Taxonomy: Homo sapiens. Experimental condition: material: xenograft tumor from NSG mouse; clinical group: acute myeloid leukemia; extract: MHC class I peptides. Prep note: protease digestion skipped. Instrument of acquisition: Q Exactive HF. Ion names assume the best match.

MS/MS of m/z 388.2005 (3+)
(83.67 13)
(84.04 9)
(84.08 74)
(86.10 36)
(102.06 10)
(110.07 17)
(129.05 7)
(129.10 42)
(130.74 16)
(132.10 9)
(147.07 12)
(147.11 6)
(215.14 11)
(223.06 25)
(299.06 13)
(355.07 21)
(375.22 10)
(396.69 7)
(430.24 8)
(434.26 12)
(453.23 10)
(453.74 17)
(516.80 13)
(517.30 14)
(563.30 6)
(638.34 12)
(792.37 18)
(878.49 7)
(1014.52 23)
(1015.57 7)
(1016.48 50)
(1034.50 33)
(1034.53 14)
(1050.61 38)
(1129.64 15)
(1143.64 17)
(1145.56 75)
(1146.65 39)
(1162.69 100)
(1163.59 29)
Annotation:
434.26	y3 +KRM
563.30	y4 +E
792.37	y6 +DN
396.69	y6++
453.23	y7++ +I
1034.50	y8 +E
1016.48	y8-H2O
84.04	immonium E-H2O
84.08	immonium K-NH3
86.10	immonium L/I
102.06	immonium E
Leading candidate: KEIDNEKRM, probability 0.99
Molecular formula: C47H83N15O17S
Theoretical neutral mass: 1161.5812 Da
Error: -1.3 ppm
Matched intensity: 30%
Bonds covered: 5 of 8
Stretches of unproven order: D4-N5, K7-M9